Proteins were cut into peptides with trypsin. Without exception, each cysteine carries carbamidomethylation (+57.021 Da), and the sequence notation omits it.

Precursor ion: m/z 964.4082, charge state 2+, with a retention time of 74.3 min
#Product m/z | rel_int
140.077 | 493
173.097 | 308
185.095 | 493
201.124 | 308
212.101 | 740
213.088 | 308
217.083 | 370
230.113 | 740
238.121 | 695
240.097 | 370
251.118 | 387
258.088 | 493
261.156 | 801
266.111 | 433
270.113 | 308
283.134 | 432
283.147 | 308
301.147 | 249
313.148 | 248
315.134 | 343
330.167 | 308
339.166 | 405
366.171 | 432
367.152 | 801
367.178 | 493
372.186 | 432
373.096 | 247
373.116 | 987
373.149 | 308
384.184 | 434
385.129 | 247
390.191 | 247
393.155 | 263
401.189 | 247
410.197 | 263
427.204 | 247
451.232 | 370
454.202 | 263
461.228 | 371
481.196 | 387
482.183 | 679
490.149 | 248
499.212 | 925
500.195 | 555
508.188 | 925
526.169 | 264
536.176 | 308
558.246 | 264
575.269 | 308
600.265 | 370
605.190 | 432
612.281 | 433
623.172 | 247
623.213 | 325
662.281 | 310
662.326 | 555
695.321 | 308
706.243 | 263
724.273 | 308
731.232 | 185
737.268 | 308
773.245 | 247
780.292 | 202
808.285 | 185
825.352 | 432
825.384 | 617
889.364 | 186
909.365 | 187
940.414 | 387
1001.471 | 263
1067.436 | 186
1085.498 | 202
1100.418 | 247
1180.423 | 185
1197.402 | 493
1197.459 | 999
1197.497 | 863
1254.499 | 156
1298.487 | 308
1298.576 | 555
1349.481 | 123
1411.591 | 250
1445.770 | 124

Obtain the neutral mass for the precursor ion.
With 1.00728 as the proton mass, (m/z − 1.00728) × 2 = 1926.802 Da.

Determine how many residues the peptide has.
17 residues in total.

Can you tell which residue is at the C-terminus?
Lysine, K.

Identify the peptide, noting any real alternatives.
QTATDITPCDYSNAENK (prob. 99%)

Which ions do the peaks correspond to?
b2-H2O at 212.10, b2-NH3 at 213.09, b2 at 230.11, y2 at 261.16, b3-H2O at 283.13, b3 at 301.15, y3-H2O at 372.19, internal-PCD at 373.12, b4-H2O at 384.18, y3 at 390.19, y4 at 461.23, b5-H2O at 499.21, b5-NH3 at 500.20, internal-PCDY at 536.18, y5-NH3 at 558.25, y5 at 575.27, b6-H2O at 612.28, y7 at 825.38, y8 at 940.41, y9 at 1100.42, y10-NH3 at 1180.42, y10 at 1197.50, y12 at 1411.59

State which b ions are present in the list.
b2 and b3.

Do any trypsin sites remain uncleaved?
None.